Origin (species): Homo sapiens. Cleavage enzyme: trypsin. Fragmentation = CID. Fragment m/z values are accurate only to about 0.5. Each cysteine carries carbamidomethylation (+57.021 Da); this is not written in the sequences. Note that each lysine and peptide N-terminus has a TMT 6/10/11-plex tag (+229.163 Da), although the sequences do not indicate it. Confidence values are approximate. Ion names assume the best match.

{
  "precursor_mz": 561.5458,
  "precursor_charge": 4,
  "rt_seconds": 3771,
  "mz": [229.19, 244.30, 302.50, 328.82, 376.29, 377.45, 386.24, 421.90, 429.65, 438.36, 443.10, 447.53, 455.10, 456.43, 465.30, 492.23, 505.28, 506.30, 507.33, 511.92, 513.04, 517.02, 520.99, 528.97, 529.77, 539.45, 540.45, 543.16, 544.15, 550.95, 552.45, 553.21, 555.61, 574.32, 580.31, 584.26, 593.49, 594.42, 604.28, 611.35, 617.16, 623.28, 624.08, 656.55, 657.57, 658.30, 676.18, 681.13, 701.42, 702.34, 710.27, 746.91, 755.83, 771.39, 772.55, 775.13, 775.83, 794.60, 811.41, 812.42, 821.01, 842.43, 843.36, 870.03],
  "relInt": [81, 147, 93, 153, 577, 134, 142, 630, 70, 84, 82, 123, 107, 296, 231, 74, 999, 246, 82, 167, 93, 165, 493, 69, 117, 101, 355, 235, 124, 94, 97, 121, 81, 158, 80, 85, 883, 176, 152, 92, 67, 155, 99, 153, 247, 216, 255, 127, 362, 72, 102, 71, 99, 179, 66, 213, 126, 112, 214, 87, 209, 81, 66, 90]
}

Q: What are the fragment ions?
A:
| m/z | ion |
|---|---|
| 376.29 | y1 |
| 505.28 | y2 |
| 604.28 | y3 |
| 593.49 | y7(2+) |
| 701.42 | y9(2+) |
| 794.60 | y11(2+) |
| 771.39 | b5 |
| 842.43 | b6 |
| 421.90 | b6(2+) |
| 465.30 | b7(2+) |
| 529.77 | b8(2+) |
| 611.35 | b9(2+) |
| 755.83 | b11(2+) |
| 870.03 | b13(2+) |
| 520.99 | b8-H2O(2+) |
| 746.91 | b11-H2O(2+) |
| 377.45 | y1 M+1 |
| 506.30 | y2 M+1 |
| 772.55 | b5 M+1 |

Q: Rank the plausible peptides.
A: VTLLDASEYECEVEK
Confidence in the match: almost certain, 99%

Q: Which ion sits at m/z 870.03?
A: That peak, m/z 870.03, is b13(2+): the first 13 residues (VTLLDASEYECEV), charge 2+.

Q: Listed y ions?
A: y1, y2, y3, y7, y9 and y11.

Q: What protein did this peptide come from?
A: Band 4.1-like protein 1 (EPB41L1, Q9H4G0), residues 101 to 115.

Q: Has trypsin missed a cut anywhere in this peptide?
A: No missed sites.